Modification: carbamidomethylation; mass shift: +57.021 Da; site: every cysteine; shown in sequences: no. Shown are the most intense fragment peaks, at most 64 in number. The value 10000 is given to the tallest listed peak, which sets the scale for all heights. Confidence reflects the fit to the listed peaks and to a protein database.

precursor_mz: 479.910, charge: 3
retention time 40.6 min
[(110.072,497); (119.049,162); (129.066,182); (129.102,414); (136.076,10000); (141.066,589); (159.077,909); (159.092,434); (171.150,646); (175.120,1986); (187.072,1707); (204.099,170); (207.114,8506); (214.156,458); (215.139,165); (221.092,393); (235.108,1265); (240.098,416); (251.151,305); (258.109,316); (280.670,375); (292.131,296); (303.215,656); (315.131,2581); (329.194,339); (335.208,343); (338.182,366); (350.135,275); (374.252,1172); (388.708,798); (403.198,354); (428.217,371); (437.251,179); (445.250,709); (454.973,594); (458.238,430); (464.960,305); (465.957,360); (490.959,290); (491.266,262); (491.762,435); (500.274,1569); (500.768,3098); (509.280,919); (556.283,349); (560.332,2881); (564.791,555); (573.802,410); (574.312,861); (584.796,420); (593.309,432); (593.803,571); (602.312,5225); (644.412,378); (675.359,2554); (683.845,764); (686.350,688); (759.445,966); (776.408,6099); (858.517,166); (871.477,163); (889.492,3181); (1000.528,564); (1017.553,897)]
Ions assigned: 136.08 is immonium Y; 159.08 is internal GQ(+0.98)-CO; 159.09 is immonium W; 175.12 is y1; 187.07 is internal GQ(+0.98); 207.11 is a2; 215.14 is internal LT; 221.09 is internal YG; 235.11 is b2; 258.11 is internal Q(+0.98)Q; 280.67 is y4^2+; 292.13 is b3; 303.22 is y2; 315.13 is internal GQ(+0.98)Q; 338.18 is y5^2+; 350.14 is internal YGQ(+0.98); 374.25 is y3; 388.71 is y6^2+; 428.22 is internal GQ(+0.98)QL; 445.25 is y7^2+; 500.27 is y8-H2O^2+; 500.77 is y8-NH3^2+; 509.28 is y8^2+; 560.33 is y4; 564.79 is y9-H2O^2+; 573.80 is y9^2+; 593.31 is y10-H2O^2+; 593.80 is y10-NH3^2+; 602.31 is y10^2+; 675.36 is y5; 683.85 is y11^2+; 776.41 is y6; 871.48 is y7-H2O; 889.49 is y7; 1000.53 is y8-NH3; 1017.55 is y8
Likeliest peptide: AYGQ(+0.98)QLTDWAKR
Estimated confidence: 99%
Modified residues: deamidation on Q4; Elemental formula: C64H96N18O20; Intensity explained: 85%; Species: Homo sapiens; Observed mass: 1436.708 Da

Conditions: This one is from Homo sapiens. The proteins underwent trypsin digestion. The peptide ions were fragmented by HCD.